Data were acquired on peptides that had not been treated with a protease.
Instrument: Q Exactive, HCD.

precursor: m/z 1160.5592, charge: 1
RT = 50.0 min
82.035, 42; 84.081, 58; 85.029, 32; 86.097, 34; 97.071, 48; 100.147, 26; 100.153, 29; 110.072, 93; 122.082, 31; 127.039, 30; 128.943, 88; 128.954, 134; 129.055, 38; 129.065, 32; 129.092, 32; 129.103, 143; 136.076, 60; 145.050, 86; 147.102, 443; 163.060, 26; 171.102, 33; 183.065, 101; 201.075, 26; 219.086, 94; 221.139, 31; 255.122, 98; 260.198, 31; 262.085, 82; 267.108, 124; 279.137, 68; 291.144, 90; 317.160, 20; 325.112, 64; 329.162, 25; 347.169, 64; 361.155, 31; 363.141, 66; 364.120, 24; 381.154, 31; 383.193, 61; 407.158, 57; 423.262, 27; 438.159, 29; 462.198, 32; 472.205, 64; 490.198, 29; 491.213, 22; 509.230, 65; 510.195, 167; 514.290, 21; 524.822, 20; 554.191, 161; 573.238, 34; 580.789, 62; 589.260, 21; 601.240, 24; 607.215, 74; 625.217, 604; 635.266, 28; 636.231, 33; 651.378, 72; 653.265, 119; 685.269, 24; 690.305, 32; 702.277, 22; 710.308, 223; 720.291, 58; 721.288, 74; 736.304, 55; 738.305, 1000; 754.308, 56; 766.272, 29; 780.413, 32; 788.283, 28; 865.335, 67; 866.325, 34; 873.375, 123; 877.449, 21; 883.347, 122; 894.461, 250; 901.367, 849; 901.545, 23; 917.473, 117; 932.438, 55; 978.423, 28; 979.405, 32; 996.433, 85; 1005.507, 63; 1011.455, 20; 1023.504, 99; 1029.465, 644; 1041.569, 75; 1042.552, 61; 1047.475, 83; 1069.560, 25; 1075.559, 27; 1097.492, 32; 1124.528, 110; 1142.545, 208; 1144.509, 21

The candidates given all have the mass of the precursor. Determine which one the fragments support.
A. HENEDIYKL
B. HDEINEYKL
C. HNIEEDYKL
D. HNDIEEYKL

A

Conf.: high, 99%
Ions assigned: 84.081 = immonium K-NH3 | 86.097 = immonium L/I | 110.072 = immonium H | 136.076 = immonium Y | 260.198 = y(2) | 267.108 = b(2) | 381.154 = b(3) | 423.262 = y(3) | 472.205 = int. NEDI | 510.195 = b(4) | 607.215 = b(5)-H2O | 625.217 = b(5) | 651.378 = y(5) | 710.308 = a(6) | 720.291 = b(6)-H2O | 721.288 = b(6)-NH3 | 738.305 = b(6) | 780.413 = y(6) | 873.375 = a(7) | 883.347 = b(7)-H2O | 894.461 = y(7) | 901.367 = b(7) | 1005.507 = y(8)-H2O | 1011.455 = b(8)-H2O | 1023.504 = y(8) | 1029.465 = b(8) | 1142.545 = prec-H2O